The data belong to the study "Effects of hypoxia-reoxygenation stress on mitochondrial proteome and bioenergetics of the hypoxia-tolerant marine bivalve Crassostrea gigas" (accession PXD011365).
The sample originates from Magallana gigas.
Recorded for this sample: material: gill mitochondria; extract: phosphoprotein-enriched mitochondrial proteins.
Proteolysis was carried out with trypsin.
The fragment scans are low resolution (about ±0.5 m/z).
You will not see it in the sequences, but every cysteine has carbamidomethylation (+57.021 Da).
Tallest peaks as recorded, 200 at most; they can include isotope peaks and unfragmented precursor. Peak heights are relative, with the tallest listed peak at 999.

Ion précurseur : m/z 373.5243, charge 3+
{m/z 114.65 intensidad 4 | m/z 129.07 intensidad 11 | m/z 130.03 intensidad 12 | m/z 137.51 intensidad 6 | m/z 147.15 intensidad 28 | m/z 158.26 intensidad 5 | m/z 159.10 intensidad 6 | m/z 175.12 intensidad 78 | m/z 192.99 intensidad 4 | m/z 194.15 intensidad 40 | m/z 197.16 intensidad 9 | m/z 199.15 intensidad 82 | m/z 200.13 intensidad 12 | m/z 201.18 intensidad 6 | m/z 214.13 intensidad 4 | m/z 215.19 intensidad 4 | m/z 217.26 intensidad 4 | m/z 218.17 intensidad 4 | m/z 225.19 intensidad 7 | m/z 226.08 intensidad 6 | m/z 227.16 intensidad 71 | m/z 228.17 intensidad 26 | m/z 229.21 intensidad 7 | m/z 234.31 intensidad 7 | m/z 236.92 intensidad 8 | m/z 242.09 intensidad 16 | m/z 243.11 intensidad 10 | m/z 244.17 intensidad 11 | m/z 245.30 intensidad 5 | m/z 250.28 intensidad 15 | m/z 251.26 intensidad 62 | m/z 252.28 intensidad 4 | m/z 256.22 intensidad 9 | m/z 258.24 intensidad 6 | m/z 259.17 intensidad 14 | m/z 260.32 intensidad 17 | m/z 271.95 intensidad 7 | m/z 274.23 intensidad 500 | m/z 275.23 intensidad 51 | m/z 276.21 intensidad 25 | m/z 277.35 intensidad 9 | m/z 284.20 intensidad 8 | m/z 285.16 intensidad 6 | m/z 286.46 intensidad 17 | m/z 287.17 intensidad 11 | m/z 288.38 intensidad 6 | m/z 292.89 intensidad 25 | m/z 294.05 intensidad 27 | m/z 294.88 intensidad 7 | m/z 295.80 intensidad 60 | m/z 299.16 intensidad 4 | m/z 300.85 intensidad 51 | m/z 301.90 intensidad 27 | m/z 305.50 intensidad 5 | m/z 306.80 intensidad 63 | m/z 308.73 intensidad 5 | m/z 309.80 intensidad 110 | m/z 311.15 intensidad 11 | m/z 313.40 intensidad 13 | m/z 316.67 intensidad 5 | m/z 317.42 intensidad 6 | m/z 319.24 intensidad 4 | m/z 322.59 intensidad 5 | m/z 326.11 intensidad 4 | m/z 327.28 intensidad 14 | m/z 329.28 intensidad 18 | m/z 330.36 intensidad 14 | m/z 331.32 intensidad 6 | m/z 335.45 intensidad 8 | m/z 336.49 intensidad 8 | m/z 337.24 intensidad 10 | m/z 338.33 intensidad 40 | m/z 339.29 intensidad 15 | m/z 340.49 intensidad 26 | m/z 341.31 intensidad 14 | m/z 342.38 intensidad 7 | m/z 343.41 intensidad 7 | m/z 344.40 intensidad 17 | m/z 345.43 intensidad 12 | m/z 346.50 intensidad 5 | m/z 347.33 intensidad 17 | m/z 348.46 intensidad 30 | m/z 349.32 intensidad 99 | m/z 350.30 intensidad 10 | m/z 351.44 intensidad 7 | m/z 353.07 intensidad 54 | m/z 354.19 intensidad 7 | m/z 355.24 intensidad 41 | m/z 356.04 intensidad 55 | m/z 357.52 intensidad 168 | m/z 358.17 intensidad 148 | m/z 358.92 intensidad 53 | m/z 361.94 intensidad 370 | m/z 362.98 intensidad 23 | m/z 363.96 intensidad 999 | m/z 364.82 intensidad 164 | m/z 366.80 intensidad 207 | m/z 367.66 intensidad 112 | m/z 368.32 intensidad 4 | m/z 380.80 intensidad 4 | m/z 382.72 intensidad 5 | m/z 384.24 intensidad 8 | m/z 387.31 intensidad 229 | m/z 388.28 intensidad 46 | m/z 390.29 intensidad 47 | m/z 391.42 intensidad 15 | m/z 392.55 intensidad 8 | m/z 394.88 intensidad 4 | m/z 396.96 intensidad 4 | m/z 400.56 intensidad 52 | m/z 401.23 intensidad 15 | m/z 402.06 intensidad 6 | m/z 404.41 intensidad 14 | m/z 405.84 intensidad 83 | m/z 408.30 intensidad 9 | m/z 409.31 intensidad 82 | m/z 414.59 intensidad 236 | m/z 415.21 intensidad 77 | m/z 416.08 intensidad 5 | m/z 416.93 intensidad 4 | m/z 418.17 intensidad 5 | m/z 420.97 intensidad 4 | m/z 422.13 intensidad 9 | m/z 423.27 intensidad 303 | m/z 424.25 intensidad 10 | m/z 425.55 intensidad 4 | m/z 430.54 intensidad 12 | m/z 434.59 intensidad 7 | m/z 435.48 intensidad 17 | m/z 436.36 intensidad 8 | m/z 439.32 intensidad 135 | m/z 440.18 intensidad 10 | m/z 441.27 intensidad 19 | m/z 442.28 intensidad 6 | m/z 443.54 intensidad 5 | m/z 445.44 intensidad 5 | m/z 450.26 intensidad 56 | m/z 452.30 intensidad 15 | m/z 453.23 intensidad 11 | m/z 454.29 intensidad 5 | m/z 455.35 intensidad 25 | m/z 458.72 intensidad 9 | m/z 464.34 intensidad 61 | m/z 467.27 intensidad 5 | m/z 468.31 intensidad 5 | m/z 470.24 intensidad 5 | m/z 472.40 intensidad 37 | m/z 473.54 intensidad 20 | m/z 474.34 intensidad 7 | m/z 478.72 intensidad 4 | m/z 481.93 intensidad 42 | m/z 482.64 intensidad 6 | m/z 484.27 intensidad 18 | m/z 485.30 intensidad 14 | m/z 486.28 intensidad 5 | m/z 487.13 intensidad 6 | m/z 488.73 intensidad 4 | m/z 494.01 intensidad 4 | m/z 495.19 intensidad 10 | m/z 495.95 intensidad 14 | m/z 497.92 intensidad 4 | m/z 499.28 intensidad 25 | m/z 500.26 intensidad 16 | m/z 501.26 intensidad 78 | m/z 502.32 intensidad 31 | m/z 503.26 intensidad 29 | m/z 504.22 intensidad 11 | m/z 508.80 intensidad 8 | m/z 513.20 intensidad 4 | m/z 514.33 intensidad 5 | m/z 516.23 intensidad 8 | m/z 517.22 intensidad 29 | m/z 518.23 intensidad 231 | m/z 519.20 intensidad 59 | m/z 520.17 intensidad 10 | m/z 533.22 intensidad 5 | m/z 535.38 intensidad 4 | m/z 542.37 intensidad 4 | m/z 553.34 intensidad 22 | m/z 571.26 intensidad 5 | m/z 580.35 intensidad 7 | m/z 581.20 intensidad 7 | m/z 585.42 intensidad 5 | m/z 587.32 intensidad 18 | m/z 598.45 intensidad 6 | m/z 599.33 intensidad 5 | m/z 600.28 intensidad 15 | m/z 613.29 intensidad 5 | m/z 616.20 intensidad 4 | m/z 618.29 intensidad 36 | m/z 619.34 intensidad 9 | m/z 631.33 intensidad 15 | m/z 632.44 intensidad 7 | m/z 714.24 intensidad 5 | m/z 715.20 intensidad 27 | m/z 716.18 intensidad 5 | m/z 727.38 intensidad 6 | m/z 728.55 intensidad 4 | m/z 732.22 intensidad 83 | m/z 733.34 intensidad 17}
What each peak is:
mz,ion
175.12,y1
251.26,y4(2+)
274.23,y2
309.80,b5(2+)
387.31,y3
423.27,b7(2+)
501.26,y4
502.32,y4 iso1
517.22,b4
618.29,b5
619.34,b5 iso1
732.22,b6
733.34,b6 iso1
Candidates, best first:
1) YHSETNIVR [confident, 99%]
Formula: C48H75N15O16
Intensity explained: 22%
Bond coverage: 5 of 8
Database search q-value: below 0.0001
Stretches of unproven order: Y1-E4